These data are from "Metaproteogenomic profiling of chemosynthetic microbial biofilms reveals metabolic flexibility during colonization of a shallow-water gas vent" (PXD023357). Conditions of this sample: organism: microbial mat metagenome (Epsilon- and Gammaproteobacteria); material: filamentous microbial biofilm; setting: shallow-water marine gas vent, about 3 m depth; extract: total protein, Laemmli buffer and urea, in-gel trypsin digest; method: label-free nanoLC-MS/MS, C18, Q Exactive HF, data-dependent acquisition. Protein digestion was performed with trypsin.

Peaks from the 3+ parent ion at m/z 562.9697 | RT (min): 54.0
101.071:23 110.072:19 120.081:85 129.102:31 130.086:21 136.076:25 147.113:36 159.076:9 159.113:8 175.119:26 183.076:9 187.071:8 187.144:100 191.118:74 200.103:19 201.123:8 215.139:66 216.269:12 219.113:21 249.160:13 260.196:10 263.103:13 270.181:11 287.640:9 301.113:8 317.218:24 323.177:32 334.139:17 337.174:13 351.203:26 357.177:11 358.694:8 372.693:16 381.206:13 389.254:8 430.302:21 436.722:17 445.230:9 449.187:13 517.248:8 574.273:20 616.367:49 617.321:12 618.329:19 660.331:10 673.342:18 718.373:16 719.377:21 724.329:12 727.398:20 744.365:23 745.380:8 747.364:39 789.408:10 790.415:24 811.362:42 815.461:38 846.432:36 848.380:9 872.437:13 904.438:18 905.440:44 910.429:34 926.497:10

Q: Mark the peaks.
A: 101.071 [immonium Q], 110.072 [immonium H], 129.102 [y1-H2O], 130.086 [y1-NH3], 147.113 [y1], 159.113 [y3^2], 260.196 [y2], 287.640 [b5^2], 317.218 [y3], 337.174 [b6^2], 357.177 [GEIG internal], 372.693 [b7^2], 430.302 [y4], 436.722 [b8^2], 445.230 [b4], 574.273 [b5], 616.367 [y6], 673.342 [b6], 727.398 [y7-NH3], 815.461 [y8], 872.437 [b8], 926.497 [y9-NH3]

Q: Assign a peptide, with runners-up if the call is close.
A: LGHHEVAQAQGEIGIK, very high

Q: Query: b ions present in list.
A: b4, b5, b6, b7 and b8.

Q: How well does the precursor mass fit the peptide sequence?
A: +1.4 ppm, based on a calculated m/z of 562.9689.

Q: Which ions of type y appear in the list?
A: y1, y2, y3, y4, y6 and y8.

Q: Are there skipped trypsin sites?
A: The peptide contains none.